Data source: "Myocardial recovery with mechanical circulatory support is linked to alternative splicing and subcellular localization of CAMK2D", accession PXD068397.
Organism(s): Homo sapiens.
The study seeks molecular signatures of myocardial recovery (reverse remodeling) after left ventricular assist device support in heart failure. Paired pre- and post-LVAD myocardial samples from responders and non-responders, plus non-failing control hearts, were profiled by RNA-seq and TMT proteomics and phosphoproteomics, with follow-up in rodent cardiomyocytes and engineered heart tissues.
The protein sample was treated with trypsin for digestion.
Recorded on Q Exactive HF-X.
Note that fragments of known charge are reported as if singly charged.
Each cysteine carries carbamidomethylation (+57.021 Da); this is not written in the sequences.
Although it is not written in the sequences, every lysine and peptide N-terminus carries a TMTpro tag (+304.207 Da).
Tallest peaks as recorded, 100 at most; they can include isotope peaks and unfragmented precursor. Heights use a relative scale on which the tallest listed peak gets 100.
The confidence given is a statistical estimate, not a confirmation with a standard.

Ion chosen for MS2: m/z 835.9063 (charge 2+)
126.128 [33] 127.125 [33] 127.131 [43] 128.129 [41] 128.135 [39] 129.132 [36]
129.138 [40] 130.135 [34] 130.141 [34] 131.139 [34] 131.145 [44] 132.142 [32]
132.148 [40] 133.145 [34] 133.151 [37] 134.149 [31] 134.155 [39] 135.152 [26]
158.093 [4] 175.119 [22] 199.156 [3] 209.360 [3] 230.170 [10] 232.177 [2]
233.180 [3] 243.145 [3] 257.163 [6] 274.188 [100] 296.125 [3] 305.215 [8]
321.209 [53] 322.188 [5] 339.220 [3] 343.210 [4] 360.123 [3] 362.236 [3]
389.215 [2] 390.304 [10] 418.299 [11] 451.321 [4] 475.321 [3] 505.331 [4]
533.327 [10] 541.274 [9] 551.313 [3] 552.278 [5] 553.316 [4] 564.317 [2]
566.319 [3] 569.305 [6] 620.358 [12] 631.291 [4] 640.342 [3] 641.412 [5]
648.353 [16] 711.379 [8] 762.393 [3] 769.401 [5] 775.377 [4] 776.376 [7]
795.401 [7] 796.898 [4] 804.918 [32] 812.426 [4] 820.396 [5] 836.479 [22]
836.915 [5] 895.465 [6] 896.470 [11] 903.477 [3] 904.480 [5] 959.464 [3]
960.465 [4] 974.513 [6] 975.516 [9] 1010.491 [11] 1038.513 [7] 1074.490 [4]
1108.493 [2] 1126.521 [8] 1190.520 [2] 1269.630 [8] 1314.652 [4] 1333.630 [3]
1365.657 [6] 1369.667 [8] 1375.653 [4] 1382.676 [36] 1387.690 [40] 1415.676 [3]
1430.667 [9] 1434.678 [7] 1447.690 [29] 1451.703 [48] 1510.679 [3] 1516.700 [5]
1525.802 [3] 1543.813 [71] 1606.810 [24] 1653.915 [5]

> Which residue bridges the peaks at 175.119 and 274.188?
The step is 99.069; valine (V) has residue mass 99.068 and matches it.

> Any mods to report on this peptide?
Reportable modification: yes; oxidation on M4 and oxidation on M9.

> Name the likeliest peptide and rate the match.
IDDM(+15.99)TAAPM(+15.99)DVR, probability 99%

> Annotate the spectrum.
175.119,y1
274.188,y2
389.215,y3
775.377,y7
418.299,b1
533.327,b2
648.353,b3
1038.513,b7
158.093,y1-NH3
257.163,y2-NH3
569.305,y5-CH4SO
640.342,y6-CH4SO
711.379,y7-CH4SO
812.426,y8-CH4SO
959.464,y9-CH4SO
1074.490,y10-CH4SO
903.477,b6-CH4SO
974.513,b7-CH4SO
1333.630,b10-CH4SO
390.304,a1
505.331,a2
620.358,a3
360.123,internal PM(+15.99)D
305.215,tag ion
126.128,reporter
127.125,reporter
127.131,reporter
128.129,reporter
128.135,reporter
129.132,reporter
129.138,reporter
130.135,reporter
130.141,reporter
131.139,reporter
131.145,reporter
132.142,reporter
132.148,reporter
133.145,reporter
133.151,reporter
134.149,reporter
134.155,reporter
135.152,reporter

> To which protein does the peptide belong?
Replication protein A 32 kDa subunit (RPA2, P15927), residues 94 to 105.